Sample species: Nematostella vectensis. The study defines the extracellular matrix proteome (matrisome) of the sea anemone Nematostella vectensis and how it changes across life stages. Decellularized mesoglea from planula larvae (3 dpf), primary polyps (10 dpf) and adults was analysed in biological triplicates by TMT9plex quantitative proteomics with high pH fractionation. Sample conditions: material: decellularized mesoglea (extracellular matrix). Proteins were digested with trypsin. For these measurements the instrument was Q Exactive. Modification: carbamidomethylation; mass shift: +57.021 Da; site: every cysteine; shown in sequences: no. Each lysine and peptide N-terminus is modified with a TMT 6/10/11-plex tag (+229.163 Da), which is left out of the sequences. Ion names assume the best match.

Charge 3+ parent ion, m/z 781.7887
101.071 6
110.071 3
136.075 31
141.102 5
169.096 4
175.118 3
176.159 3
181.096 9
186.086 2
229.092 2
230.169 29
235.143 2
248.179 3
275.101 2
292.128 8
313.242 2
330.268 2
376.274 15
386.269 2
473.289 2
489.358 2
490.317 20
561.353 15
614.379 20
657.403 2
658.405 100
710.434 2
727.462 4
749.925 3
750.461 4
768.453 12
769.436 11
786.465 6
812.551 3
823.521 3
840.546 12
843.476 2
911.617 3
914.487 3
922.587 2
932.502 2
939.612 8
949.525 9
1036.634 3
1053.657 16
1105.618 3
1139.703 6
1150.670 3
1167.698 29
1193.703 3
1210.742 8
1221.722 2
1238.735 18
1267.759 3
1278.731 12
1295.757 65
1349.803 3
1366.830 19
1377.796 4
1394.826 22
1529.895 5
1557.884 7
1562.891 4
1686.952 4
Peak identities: 376.274 (y1 +K); 490.317 (y2 +N); 561.353 (y3 +A); 658.405 (y4 +P); 786.465 (y5 +Q); 949.525 (y6 +Y); 1105.618 (y8 +GV); 386.269 (b1 +R); 614.379 (b3 +LD); 727.462 (b4 +I); 840.546 (b5 +L); 939.612 (b6 +V); 1053.657 (b7 +N); 1167.698 (b8 +N); 1238.735 (b9 +A); 1295.757 (b10 +G); 1394.826 (b11 +V); 1557.884 (b12 +Y); 843.476 (b13++ +Q); 473.289 (y2-NH3); 769.436 (y5-NH3); 932.502 (y6-NH3); 914.487 (y15-NH3++); 710.434 (b4-NH3); 823.521 (b5-NH3); 922.587 (b6-NH3); 1036.634 (b7-NH3); 1150.670 (b8-NH3); 1278.731 (b10-NH3); 1377.796 (b11-NH3); 812.551 (a5); 911.617 (a6); 1139.703 (a8); 1210.742 (a9); 1267.759 (a10); 1366.830 (a11); 1529.895 (a12); 141.102 (int. PA-CO); 169.096 (int. PA); 186.086 (int. NA); 229.092 (int. NN); 292.128 (int. YQ); 101.071 (immonium Q); 136.075 (immonium Y); 230.169 (tag ion)
Suggested sequence: RLDILVNNAGVYQPANK
Confidence: confident
Mods: only the fixed ones; Chemical formula: C99[13C]8H177N27[15N]2O29; Calculated monoisotopic mass: 2342.3476 Da; Precursor error: -1.4 ppm; Matched intensity: 89%; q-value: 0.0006; Organism: Nematostella vectensis; Measured neutral mass: 2342.344 Da